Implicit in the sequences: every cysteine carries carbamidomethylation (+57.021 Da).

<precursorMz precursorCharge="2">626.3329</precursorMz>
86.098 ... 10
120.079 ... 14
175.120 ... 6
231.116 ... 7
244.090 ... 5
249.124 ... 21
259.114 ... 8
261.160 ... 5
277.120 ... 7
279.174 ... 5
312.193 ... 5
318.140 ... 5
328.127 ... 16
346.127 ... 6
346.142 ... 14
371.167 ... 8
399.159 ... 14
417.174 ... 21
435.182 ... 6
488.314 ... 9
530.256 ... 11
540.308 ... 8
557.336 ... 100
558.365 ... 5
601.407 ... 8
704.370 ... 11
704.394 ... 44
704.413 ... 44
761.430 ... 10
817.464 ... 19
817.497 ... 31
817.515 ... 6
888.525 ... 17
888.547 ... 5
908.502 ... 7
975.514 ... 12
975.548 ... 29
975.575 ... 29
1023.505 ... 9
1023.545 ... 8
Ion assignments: 175.120 = y1 | 557.336 = y5 | 279.174 = y5²⁺ | 704.413 = y6 | 817.497 = y7 | 888.525 = y8 | 975.575 = y9 | 277.120 = b2 | 435.182 = b4 | 540.308 = y5-NH3 | 259.114 = b2-H2O | 346.142 = b3-H2O | 417.174 = b4-H2O | 530.256 = b5-H2O | 249.124 = a2 | 261.160 = LF internal | 312.193 = PLT internal | 86.098 = imm L/I | 120.079 = imm F
Candidate: EFSALFPLTAR
Estimated probability: 99%
Runners-up: none close
Modifications: none
Elemental formula: C59H90N14O16
Calculated monoisotopic mass: 1250.6659 Da
Explained intensity: 60%
Protein: Vertnin (VRTN, Q9H8Y1)
Residues: 673-683
Organism: Homo sapiens
Precursor neutral mass: 1250.651 Da
Order not fixed by the main ion series: E1-F2, P7-A10

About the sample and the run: Organism of origin: Homo sapiens. Sample details: strain: 201B7 induced pluripotent stem cell line (passage 32); material: cell lysate tryptic digest. Digestion was done with trypsin. Tandem mass spectra were obtained on TripleTOF 5600.